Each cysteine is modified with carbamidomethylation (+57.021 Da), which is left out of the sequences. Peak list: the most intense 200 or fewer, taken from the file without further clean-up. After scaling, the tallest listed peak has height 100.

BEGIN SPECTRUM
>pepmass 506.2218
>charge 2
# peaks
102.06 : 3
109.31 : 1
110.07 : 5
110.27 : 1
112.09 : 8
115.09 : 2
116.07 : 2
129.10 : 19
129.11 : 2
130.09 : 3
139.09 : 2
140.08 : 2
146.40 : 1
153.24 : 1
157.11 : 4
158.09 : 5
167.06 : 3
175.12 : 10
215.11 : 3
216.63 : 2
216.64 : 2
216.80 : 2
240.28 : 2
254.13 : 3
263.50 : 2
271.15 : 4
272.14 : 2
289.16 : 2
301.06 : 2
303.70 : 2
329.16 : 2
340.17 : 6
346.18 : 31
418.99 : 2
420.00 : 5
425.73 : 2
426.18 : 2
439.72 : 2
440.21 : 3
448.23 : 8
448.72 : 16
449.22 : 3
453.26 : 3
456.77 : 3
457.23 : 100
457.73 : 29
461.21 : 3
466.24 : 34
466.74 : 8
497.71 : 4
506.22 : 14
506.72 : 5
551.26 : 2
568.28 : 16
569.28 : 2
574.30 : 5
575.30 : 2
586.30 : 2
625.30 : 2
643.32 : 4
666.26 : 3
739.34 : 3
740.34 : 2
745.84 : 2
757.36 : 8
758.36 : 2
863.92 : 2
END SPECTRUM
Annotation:
112.09 → imm. R-NH3
129.11 → a1
157.11 → y1-H2O
158.09 → y1-NH3
175.12 → y1
215.11 → y2-NH3
254.13 → b2-NH3
271.15 → b2
272.14 → y3-NH3
289.16 → y3
329.16 → y4-NH3
340.17 → b3-H3PO4
346.18 → y4
453.26 → b4-H3PO4
457.23 → p-H3PO4(2+)
457.73 → p-H3PO4(2+) isotope
461.21 → y5
497.71 → p-NH3(2+)
506.22 → p(2+)
506.72 → p(2+) isotope
568.28 → b5-H3PO4
569.28 → b5-H3PO4 isotope
574.30 → y6
575.30 → y6 isotope
625.30 → b6-H3PO4
643.32 → y7-H3PO4
666.26 → b5
739.34 → b8-H3PO4
740.34 → b8-H3PO4 isotope
757.36 → y8-H3PO4
758.36 → y8-H3PO4 isotope
Peptide: RNS[+79.9663]LDGGGR
Match confidence: secure, 99%
Molecular formula: C35H63N16O17P; Precursor mass error: -0.4 ppm; Matched intensity: 65%; Backbone bonds with an ion: 6 of 8; Protein: Kinesin-like protein KIF1C (KIF1C, O43896)

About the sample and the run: The sample was taken from Homo sapiens. Sample conditions: material: cultured cells (cell line). Which instrument? Q Exactive HF.